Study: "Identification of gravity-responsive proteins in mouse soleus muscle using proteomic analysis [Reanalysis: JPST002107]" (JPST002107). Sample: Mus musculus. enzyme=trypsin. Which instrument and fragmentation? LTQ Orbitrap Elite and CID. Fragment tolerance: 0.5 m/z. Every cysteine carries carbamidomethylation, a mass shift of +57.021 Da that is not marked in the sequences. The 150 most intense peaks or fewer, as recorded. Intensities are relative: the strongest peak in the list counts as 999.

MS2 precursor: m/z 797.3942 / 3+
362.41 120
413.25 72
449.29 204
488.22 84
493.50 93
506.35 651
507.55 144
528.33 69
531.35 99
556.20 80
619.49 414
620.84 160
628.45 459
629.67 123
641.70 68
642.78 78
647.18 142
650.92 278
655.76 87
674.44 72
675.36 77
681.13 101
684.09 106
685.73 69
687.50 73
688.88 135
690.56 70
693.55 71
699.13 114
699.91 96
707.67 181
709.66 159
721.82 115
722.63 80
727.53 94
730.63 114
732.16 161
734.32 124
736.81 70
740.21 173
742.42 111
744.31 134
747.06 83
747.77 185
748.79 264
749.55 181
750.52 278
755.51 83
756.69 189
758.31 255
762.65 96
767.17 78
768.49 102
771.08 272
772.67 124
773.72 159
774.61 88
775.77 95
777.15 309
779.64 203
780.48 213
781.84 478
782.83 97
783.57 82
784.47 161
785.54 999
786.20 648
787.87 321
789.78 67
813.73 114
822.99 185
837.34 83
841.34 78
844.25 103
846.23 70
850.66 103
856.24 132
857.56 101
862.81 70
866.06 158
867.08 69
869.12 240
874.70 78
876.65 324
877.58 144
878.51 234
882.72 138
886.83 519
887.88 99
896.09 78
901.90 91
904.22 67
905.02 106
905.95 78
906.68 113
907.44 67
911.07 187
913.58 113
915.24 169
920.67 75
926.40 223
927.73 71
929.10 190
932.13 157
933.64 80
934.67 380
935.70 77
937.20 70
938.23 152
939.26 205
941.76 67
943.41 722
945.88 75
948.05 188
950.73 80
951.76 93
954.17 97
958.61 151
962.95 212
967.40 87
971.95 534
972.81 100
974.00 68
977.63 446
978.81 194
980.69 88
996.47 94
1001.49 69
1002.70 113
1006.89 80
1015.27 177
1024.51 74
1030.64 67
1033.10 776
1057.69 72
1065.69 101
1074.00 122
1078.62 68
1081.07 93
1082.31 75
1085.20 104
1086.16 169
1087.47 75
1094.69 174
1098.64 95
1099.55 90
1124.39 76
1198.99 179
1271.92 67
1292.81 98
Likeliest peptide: ENKNLQEEISDLTEQ(deam)IAETGK
Match confidence: 55%
Could also be: other 45%
Precursor neutral mass: 2389.161 Da
Assignments:
  943.41 b16 2+
  886.83 b15 2+
  977.63 y9
  934.67 b16-H2O 2+
  876.65 y8
  650.92 b11 2+
  978.81 y9 iso1
  877.58 y8 iso1
  1074.00 y19 2+
  1098.64 b9